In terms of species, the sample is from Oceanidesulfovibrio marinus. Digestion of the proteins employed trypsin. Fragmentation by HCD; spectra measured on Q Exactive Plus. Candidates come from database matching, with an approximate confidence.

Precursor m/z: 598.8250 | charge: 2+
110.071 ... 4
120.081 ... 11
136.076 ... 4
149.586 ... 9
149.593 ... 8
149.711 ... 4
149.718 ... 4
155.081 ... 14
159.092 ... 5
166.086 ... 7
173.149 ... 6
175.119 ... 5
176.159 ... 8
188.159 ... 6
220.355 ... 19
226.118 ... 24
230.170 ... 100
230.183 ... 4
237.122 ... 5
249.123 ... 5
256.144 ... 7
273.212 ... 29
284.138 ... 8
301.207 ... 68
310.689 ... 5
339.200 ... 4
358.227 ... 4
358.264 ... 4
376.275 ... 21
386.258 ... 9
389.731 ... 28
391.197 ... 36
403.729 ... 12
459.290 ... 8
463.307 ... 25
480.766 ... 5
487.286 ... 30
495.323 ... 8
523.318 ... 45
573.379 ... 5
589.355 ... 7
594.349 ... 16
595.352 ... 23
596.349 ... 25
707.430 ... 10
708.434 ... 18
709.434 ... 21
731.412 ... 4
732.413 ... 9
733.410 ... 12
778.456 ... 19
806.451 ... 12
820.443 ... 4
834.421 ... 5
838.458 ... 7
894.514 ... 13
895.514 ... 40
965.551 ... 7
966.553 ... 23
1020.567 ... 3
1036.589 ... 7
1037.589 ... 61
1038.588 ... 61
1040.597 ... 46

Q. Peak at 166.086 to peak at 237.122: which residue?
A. Here the gap is 71.036, a match for alanine (A) with its residue mass of 71.037.

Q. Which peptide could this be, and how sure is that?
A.
  [+229.1629]-GVHPWPGAF, probability 0.99

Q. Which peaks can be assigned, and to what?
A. y1 = 166.086; y2 = 237.122; y4 = 391.197; b2 = 386.258; b3 = 523.318; b4²⁺ = 310.689; b5 = 806.451; b5²⁺ = 403.729; b7²⁺ = 480.766; a2 = 358.264; a3 = 495.323; a5 = 778.456; imm H = 110.071; imm F = 120.081; imm W = 159.092; intact tag = 230.170